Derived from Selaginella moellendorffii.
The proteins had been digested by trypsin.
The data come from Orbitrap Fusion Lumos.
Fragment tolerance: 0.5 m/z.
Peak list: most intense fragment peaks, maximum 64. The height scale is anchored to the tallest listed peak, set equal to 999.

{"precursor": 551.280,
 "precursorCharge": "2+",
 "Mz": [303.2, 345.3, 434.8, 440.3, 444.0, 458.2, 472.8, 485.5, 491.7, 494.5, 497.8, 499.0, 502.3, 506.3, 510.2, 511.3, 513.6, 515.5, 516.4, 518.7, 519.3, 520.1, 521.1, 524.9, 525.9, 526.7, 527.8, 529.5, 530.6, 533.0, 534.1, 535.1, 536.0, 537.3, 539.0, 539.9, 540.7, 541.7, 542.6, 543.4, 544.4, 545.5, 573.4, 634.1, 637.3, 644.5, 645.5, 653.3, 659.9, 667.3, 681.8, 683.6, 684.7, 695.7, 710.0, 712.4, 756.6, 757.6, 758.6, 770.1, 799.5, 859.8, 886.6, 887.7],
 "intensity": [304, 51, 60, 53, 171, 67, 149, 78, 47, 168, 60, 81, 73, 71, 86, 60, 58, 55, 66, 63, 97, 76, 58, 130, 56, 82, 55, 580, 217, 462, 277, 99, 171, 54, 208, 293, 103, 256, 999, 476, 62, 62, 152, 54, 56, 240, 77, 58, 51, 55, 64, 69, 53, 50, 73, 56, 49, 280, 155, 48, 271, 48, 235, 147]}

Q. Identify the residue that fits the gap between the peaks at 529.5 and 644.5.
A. Observed 115.0, residue mass 115.0, matched to aspartate (D).

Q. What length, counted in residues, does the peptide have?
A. The peptide is 9 residues long.

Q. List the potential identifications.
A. NTELDPEKR
Match confidence: 99%
Runners-up: -

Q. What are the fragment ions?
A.
| m/z | ion |
|---|---|
| 303.2 | y2 |
| 345.3 | b3 |
| 440.3 | b4-H2O |
| 444.0 | y7^2 |
| 494.5 | y8^2 |
| 529.5 | y4 |
| 530.6 | y4 isotope |
| 542.6 | parent-H2O^2 |
| 573.4 | b5 |
| 644.5 | y5 |
| 645.5 | y5 isotope |
| 757.6 | y6 |
| 758.6 | y6 isotope |
| 799.5 | b7 |
| 886.6 | y7 |
| 887.7 | y7 isotope |

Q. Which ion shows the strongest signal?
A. At m/z 542.6: parent-H2O^2, corresponding to the whole peptide after loss of water.

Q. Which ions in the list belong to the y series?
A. y2, y4, y5, y6, y7 and y8.

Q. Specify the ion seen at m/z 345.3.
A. m/z: 345.3 | Ion: b3 | Description: the first 3 residues (NTE), charge 1+